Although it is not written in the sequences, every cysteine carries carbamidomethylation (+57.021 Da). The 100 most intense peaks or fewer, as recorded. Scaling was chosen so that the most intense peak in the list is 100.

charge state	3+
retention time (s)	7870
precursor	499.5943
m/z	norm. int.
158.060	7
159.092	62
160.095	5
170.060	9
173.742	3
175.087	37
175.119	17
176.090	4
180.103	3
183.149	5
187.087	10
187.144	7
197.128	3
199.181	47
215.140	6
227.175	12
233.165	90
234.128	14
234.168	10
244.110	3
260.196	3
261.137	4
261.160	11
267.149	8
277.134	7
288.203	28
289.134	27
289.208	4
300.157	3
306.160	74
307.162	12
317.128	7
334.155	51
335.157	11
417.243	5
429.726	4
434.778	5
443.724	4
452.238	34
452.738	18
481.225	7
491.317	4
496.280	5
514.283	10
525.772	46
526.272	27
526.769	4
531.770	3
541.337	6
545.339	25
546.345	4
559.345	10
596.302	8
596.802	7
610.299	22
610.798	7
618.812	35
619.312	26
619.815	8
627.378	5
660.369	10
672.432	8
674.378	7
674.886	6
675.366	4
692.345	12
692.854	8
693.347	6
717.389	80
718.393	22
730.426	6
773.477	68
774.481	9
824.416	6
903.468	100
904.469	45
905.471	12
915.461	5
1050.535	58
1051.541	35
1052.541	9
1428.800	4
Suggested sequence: LFWFWGDKEIR (confidence 99%)
Elemental formula: C75H101N17O16; Explained intensity: 71%; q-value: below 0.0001; Protein match: Uncharacterized protein aq_755 (aq_755, O66957)
Identified fragments: 175.119 is y(1) | 288.203 is y(2) | 417.243 is y(3) | 545.339 is y(4) | 660.369 is y(5) | 717.389 is y(6) | 903.468 is y(7) | 452.238 is y(7)^2 | 1050.535 is y(8) | 525.772 is y(8)^2 | 618.812 is y(9)^2 | 692.345 is y(10)^2 | 261.160 is b(2) | 443.724 is y(7)-NH3^2 | 610.299 is y(9)-NH3^2 | 233.165 is a(2) | 244.110 is internal WG | 306.160 is internal FW-CO | 334.155 is internal FW | 481.225 is internal FWF | 159.092 is imm W | 160.095 is imm W+i | 234.168 is a(2)+i | 289.208 is y(2)+i | 307.162 is internal FW-CO+i | 335.157 is internal FW+i | 452.738 is y(7)^2+i | 526.272 is y(8)^2+i | 526.769 is y(8)^2+2i | 546.345 is y(4)+i | 610.798 is y(9)-NH3^2+i | 619.312 is y(9)^2+i | 619.815 is y(9)^2+2i | 718.393 is y(6)+i | 904.469 is y(7)+i | 905.471 is y(7)+2i | 1051.541 is y(8)+i | 1052.541 is y(8)+2i

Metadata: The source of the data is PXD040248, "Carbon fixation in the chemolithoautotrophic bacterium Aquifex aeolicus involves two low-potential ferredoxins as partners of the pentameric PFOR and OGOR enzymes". Source organism: Aquifex aeolicus. Sample conditions: strain: VF5; material: cells; medium: SME mineral medium with H2/CO2 and thiosulfate; time: late exponential phase; extract: soluble fraction. The proteins underwent trypsin digestion. Which instrument and fragmentation? Q Exactive and HCD.